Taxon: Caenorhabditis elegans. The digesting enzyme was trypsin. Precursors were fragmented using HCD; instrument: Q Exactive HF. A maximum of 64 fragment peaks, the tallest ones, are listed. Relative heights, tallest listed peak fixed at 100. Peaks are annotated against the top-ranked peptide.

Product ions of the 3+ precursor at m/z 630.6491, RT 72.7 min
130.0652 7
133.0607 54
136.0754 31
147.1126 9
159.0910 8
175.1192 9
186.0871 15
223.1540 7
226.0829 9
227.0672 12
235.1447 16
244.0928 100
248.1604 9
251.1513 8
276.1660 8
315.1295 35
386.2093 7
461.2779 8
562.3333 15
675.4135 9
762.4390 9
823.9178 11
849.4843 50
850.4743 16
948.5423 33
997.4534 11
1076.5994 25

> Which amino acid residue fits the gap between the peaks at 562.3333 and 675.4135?
Gap of 113.0802 observed, consistent with residue mass 113.0841 for leucine or isoleucine (L/I).

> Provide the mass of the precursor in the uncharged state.
1888.925 Da, from (m/z − 1.00728) × 3.

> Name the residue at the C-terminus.
Arginine, R.

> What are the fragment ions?
* 244.0928 = b(2)
* 849.4843 = y(8)
* 315.1295 = b(3)
* 948.5423 = y(9)
* 1076.5994 = y(10)
* 562.3333 = y(5)
* 186.0871 = AN internal
* 227.0672 = b(2)-17
* 823.9178 = y(16)(2+)
* 675.4135 = y(6)
* 175.1192 = y(1)
* 226.0829 = b(2)-18
* 762.4390 = y(7)
* 461.2779 = y(4)

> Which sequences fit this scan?
DQANEANAQVSSLTSAKR
P(correct): 0.99

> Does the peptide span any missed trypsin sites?
Yes; the enzyme missed 1, after K17.

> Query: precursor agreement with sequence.
The theoretical m/z is 630.6486, which gives an error of +0.8 ppm.